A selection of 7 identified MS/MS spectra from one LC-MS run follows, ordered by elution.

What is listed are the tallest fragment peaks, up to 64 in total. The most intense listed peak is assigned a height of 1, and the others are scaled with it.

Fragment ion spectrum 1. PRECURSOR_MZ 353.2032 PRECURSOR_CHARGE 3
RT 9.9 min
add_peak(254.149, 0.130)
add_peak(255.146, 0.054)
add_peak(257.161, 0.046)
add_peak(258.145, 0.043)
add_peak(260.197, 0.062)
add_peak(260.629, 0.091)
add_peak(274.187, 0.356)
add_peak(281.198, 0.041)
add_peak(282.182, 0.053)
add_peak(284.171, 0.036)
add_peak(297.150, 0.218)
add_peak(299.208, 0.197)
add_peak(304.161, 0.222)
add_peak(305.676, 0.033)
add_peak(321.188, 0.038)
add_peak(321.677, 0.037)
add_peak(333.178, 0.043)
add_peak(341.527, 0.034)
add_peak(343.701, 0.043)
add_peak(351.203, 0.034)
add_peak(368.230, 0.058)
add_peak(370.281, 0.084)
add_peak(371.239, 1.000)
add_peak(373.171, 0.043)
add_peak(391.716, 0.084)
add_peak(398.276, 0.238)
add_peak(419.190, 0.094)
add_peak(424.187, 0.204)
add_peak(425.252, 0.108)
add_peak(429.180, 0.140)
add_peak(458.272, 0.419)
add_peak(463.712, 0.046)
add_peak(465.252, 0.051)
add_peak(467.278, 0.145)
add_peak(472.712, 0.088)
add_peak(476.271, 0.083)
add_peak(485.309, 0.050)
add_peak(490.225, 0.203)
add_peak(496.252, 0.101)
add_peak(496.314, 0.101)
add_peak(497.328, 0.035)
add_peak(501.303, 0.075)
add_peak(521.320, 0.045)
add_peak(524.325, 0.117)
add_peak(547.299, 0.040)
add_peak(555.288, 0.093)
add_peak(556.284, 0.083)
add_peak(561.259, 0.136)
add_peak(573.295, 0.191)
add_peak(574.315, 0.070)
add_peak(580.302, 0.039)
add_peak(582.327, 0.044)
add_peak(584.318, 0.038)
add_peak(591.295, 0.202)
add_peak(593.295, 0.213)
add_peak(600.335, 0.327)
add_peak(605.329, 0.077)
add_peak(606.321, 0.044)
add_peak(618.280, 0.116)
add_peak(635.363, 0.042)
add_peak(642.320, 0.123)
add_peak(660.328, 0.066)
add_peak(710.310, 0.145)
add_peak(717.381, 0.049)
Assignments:
* 274.19 = y2 +VR
* 371.24 = y3 +P
* 458.27 = y4 +S
* 573.30 = y5 +D
* 660.33 = y6 +S
* 465.25 = y9++ +VAV
* 299.21 = b3 +KVA
* 398.28 = b4 +V
* 485.31 = b5 +S
* 600.34 = b6 +D
* 257.16 = y2-NH3
* 555.29 = y5-H2O
* 642.32 = y6-H2O
* 281.20 = b3-H2O
* 282.18 = b3-NH3
* 582.33 = b6-H2O
* 370.28 = a4
* 258.15 = internal-AVS
* 373.17 = internal-AVSD
Candidates:
- KVAVSDSPVR [confident]
Explained intensity: 46%
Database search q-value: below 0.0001

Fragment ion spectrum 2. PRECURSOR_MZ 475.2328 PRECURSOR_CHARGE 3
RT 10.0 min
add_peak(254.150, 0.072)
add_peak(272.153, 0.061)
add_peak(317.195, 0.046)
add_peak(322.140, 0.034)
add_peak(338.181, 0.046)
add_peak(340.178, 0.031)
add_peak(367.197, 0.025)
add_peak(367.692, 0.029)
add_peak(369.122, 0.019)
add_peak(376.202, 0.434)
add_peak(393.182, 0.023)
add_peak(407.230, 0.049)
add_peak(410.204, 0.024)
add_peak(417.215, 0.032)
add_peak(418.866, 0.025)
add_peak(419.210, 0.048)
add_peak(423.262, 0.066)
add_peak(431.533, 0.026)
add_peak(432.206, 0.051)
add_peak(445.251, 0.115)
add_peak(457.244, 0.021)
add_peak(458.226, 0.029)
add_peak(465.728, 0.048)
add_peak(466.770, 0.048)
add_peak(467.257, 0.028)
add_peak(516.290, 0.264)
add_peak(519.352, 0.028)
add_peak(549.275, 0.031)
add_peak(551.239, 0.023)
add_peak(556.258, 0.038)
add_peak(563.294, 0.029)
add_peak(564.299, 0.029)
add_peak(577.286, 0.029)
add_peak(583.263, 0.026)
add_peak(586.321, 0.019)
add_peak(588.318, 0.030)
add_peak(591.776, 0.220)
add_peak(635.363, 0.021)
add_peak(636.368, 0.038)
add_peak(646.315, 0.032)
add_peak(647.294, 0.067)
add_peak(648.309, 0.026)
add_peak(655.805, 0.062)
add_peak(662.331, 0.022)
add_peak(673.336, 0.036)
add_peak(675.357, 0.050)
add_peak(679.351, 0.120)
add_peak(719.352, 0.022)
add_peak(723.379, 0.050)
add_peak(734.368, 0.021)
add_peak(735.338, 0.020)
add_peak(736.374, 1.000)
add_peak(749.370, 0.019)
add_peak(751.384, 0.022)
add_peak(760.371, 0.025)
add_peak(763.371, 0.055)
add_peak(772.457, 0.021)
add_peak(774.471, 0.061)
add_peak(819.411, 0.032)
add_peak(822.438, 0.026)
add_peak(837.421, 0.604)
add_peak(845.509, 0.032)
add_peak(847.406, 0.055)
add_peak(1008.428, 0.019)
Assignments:
* 376.20 = y6++
* 556.26 = y9++ +NMD
* 591.78 = y10++ +A
* 655.81 = y11++ +Q
* 734.37 = y6-NH3
* 367.20 = y6-H2O++
* 367.69 = y6-NH3++
* 583.26 = y10-NH3++
* 647.29 = y11-NH3++
* 410.20 = b4-NH3
* 577.29 = internal-PAHRD
Candidates:
- IQANMDPAHRDR [fairly confident]
Explained intensity: 20%
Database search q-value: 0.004
Protein: Peptide chain release factor 3 (prfC, A0AAE6G4P0)
Probable co-eluting peptide: ITGYAQAAR, charge 2, m/z 475.76; its peaks: y3 317.20, y4 445.25, y5 516.29, y6 679.35, y7 736.37, y8 837.42

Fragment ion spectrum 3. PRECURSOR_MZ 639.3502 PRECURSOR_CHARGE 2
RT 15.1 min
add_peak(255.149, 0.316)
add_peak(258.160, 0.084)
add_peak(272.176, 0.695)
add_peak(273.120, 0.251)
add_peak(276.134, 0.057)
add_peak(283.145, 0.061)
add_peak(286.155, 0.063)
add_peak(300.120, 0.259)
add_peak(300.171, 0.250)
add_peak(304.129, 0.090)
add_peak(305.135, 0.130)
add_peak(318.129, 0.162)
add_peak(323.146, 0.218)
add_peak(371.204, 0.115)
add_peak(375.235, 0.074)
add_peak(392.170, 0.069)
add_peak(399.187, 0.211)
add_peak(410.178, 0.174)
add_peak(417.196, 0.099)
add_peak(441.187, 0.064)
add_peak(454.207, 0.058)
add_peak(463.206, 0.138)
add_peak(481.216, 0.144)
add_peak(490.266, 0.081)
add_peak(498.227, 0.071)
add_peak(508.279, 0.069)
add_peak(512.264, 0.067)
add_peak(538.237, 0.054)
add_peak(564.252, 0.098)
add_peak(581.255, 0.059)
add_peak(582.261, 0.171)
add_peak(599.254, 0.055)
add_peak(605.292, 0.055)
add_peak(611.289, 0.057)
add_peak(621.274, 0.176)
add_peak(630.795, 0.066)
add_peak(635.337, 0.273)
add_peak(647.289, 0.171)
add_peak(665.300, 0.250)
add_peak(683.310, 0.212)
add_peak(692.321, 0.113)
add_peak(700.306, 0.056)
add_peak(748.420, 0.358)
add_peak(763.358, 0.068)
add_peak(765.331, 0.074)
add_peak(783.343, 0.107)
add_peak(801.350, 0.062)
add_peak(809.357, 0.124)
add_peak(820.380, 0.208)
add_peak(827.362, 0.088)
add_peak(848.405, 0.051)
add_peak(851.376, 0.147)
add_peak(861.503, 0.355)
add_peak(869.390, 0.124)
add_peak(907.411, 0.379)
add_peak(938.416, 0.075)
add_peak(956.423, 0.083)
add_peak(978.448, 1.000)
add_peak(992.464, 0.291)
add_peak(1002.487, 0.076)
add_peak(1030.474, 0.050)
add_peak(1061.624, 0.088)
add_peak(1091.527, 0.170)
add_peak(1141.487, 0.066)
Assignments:
* 635.34 = y7
* 748.42 = y8 +I
* 861.50 = y9 +I
* 1061.62 = y11 +TV
* 318.13 = b3 +SET
* 417.20 = b4 +V
* 300.12 = b3-H2O
* 399.19 = b4-H2O
* 512.26 = b5-H2O
Candidates:
- SETVIISTGATAK [fairly confident]
Explained intensity: 19%
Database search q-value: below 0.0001

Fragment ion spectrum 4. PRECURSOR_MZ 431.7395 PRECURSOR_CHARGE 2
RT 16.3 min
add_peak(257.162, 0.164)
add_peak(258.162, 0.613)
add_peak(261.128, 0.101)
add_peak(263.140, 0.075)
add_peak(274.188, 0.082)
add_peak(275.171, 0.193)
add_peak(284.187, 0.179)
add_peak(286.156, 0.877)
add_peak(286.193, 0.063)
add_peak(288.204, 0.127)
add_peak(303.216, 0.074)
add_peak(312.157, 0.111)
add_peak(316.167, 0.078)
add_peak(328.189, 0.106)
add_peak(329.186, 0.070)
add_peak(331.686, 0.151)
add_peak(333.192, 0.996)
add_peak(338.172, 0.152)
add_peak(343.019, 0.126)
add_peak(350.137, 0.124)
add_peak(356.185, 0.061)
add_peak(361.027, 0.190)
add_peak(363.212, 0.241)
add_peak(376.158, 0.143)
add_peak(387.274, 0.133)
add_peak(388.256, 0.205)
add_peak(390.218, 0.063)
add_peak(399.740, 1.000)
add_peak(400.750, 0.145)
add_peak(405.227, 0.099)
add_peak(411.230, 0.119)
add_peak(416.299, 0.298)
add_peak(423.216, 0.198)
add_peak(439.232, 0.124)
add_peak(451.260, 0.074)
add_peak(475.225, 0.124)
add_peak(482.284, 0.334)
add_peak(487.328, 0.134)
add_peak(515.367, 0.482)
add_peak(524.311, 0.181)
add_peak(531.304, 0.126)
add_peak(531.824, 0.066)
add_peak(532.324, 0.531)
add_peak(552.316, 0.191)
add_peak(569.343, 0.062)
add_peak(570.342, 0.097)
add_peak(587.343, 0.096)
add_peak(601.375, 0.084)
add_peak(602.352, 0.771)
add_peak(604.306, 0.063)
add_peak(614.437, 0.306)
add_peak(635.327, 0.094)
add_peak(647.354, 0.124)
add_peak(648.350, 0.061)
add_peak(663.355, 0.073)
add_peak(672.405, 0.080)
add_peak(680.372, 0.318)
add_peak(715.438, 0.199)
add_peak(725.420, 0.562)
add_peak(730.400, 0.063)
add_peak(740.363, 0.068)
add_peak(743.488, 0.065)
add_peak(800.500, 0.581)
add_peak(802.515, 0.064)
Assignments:
* 275.17 = y2 +QK
* 388.26 = y3 +L
* 487.33 = y4 +V
* 602.35 = y5 +D
* 715.44 = y6 +I
* 261.13 = b2 +M[Oxidation]I
* 376.16 = b3 +D
* 475.23 = b4 +V
* 257.16 = y2-H2O
* 312.16 = b3-CH4SO
* 524.31 = b5-CH4SO
* 399.74 = precursor-CH4SO++
Candidates:
- M[Oxidation]IDVLQK [fairly confident]
Explained intensity: 25%
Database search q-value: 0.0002
Protein: Zinc ribbon domain-containing protein (HNV28_26150, A0A7Y4IM41)
Probable co-eluting peptide: TQVYGEVVLRK, charge 3, m/z 431.25; its peaks: y2 303.22, b3 329.19, y3 416.30, y4 515.37, y5 614.44, y7 800.50

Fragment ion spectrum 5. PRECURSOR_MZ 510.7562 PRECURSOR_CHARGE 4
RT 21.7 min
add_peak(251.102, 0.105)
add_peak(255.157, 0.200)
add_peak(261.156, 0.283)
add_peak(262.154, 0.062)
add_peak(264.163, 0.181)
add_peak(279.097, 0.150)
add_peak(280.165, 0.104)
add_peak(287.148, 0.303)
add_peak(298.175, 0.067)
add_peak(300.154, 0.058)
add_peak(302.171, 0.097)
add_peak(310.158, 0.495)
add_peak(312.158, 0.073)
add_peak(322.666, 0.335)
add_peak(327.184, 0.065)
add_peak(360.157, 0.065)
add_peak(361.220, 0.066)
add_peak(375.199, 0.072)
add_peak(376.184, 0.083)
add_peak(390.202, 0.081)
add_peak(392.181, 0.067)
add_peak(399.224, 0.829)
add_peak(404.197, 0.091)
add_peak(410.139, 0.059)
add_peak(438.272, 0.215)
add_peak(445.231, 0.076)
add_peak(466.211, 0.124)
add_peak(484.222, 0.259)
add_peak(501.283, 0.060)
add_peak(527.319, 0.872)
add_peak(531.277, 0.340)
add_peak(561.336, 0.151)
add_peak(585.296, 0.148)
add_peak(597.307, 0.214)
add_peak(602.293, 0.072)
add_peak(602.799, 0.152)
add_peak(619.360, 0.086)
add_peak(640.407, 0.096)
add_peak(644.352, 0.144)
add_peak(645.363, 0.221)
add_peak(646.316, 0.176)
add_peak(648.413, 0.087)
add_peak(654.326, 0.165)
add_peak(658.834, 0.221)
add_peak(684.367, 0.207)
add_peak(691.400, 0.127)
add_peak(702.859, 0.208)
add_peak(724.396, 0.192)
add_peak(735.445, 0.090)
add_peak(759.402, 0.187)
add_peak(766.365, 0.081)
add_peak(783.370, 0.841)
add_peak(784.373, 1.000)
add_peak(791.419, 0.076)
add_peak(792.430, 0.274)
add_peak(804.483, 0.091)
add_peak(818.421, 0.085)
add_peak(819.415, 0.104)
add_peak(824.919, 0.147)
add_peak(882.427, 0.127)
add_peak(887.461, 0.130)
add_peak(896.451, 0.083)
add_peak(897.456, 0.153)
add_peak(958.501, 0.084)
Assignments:
* 261.16 = y2 +NK
* 376.18 = y3 +D
* 882.43 = y7
* 602.80 = y10++ +HGK
* 646.32 = y11++ +S
* 702.86 = y12++ +L
* 759.40 = y13++ +I
* 824.92 = y14++ +M
* 392.18 = b3 +IYD
* 818.42 = b7-H2O
Candidates:
- IYDMILSHGKTEYIDNK [fairly confident]
Explained intensity: 12%
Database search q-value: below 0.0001
Probable co-eluting peptide: HVAHQAYYSLVSR, charge 3, m/z 510.93; its peaks: y3 361.22, b4 445.23, y5 561.34, y6 724.40, y7 887.46, y8 958.50

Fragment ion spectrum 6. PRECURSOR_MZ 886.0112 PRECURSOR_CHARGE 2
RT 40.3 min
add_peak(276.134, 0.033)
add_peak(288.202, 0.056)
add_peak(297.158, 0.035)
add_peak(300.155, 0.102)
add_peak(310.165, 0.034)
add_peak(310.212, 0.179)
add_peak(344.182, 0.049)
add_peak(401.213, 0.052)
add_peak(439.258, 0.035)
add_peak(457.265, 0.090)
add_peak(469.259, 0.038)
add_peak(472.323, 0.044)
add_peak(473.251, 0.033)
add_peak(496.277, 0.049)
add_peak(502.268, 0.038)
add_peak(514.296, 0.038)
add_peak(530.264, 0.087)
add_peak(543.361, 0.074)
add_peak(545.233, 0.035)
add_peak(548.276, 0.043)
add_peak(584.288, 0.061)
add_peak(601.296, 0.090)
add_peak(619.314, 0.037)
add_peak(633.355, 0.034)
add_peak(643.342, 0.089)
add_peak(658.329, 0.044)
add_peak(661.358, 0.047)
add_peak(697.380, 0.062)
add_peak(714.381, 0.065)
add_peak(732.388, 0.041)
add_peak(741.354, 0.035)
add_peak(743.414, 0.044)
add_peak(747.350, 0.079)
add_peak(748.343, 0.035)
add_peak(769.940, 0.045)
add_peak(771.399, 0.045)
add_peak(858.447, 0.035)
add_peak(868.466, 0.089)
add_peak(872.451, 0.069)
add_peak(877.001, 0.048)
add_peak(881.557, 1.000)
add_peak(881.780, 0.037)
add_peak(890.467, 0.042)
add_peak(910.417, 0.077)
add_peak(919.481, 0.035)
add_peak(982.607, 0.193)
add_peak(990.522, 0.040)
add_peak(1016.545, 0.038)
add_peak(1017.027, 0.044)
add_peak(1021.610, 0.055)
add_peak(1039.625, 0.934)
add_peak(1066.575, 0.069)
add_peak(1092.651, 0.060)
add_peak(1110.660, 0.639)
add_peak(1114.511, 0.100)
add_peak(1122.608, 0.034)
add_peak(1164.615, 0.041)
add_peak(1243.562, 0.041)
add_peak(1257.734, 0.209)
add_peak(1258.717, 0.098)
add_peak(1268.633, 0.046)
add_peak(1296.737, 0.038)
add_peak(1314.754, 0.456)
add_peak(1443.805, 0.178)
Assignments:
* 288.20 = y2 +LR
* 472.32 = y4 +AL
* 543.36 = y5 +A
* 881.56 = y9
* 982.61 = y10 +T
* 1039.63 = y11 +G
* 1110.66 = y12 +A
* 1257.73 = y13 +F
* 1314.75 = y14 +G
* 1443.81 = y15 +E
* 457.27 = b4
* 514.30 = b5 +G
* 661.36 = b6 +F
* 732.39 = b7 +A
* 890.47 = b9 +GT
* 1021.61 = y11-H2O
* 1092.65 = y12-H2O
* 1296.74 = y14-H2O
* 769.94 = y16-H2O++
* 310.21 = b3-H2O
* 439.26 = b4-H2O
* 496.28 = b5-H2O
* 643.34 = b6-H2O
* 714.38 = b7-H2O
* 771.40 = b8-H2O
* 872.45 = b9-H2O
* 877.00 = precursor-H2O++
* 276.13 = internal-GFA
* 300.16 = internal-LEG
* 344.18 = internal-TLE
Candidates:
- LTLEGFAGTPAAVAALLR [confident]
Explained intensity: 74%
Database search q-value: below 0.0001
Protein: Uncharacterized protein (HNV28_18470, A0A7Y4IJ79)

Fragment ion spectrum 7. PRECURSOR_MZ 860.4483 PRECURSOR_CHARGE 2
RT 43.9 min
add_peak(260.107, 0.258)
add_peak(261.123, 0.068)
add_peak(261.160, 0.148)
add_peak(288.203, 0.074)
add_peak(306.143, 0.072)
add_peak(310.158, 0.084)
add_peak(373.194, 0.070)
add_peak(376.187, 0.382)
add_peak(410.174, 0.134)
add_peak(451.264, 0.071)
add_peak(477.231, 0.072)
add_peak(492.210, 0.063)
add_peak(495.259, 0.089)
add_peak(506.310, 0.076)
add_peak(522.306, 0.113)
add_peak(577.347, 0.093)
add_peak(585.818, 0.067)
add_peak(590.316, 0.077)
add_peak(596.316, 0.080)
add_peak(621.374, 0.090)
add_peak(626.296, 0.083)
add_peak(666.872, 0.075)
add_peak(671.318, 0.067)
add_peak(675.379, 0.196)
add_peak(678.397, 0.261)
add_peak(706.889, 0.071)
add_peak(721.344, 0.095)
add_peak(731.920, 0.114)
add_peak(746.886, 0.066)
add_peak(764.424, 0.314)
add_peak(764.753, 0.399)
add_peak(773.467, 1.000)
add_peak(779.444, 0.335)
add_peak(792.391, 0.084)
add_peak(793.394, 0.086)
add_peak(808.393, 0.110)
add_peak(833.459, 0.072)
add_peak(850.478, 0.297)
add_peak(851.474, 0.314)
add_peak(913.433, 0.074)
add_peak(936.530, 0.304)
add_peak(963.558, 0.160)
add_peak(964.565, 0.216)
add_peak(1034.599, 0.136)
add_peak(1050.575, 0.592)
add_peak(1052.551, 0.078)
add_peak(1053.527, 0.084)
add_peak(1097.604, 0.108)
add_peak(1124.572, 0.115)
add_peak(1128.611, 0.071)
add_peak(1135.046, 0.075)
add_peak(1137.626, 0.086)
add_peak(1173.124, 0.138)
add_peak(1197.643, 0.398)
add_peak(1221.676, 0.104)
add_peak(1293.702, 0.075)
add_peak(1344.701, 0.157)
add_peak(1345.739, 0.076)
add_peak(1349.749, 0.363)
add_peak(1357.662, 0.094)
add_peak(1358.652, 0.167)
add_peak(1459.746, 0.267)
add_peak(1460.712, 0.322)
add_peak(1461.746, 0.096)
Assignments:
* 288.20 = y2 +LR
* 506.31 = y4 +AF
* 577.35 = y5 +A
* 773.47 = y7 +PV
* 936.53 = y8 +Y
* 1050.58 = y9 +N
* 1197.64 = y10 +F
* 1344.70 = y11 +F
* 1459.75 = y12 +D
* 261.16 = b2 +FI
* 376.19 = b3 +D
* 410.17 = internal-DFF
Candidates:
- FIDFFNYPVAAFLR [confident]
Explained intensity: 34%
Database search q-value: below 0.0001

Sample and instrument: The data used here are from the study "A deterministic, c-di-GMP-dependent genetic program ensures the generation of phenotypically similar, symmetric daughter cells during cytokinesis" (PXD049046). This sample is of Myxococcus xanthus origin. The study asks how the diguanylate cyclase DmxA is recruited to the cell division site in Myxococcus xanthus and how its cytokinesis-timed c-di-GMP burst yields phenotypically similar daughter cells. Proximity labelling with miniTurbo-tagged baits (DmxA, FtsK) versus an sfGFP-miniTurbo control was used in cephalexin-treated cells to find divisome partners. The sample: material: cells; treatment: biotin 100 µM and cephalexin 35 µg/ml; time: 4 h; medium: 1% CTT liquid medium; extract: streptavidin enrichment of biotinylated proteins, on-bead tryptic digest. The sample was digested using trypsin. The spectra come from Orbitrap Exploris 480, and fragmentation was by HCD.